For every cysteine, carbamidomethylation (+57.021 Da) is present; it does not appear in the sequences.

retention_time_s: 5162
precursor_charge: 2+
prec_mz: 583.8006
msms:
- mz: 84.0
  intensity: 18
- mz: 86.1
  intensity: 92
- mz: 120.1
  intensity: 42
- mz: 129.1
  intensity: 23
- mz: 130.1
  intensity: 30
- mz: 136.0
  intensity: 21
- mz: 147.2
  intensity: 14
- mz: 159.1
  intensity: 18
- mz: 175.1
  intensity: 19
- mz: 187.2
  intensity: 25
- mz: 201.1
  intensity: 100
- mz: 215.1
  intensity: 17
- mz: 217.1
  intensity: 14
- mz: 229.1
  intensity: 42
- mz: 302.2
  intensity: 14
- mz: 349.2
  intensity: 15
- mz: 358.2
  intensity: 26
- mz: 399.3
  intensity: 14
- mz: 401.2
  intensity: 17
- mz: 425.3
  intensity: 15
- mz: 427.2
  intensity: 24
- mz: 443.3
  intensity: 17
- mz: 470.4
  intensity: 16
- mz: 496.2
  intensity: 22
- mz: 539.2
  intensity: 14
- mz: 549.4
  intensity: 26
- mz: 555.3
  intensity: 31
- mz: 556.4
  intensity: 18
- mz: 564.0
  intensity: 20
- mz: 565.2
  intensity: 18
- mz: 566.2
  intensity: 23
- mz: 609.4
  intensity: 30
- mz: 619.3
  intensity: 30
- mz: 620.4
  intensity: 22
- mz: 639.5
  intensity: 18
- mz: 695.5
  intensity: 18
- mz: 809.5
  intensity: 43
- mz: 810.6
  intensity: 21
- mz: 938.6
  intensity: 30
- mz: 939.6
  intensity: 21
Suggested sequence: DLESILFDSK
Certainty: 0.99
Modifications: none
Monoisotopic mass: 1165.5867 Da
Precursor error: -0.0 ppm
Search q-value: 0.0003
Organism: Toxoplasma gondii
Observed mass: 1165.587 Da
Order not shown by the fragments: D1-L2, S4-I5, D8-S9
Assignments: 86.1 imm(L/I), 120.1 imm(F), 129.1 y1-H2O, 130.1 y1-NH3, 147.2 y1, 201.1 a2, 217.1 y2-NH3, 229.1 b2, 349.2 y3, 358.2 b3, 427.2 b4-H2O, 496.2 y4, 609.4 y5, 809.5 y7, 810.6 y7 isotope, 938.6 y8, 939.6 y8 isotope

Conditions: Sample organism: Toxoplasma gondii. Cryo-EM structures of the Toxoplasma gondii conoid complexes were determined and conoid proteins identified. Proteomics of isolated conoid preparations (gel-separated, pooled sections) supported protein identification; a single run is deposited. Isolated conoid preparation run on 12% Bis-Tris SDS-PAGE, lanes cut into three sections and pooled, in-gel trypsin digestion; 2 h gradient on C18 CSH nanocolumn, Orbitrap Eclipse OT-IT-HCD. Digested with trypsin. These spectra were measured on Orbitrap Eclipse. Expect fragment mass errors of up to 0.5 m/z.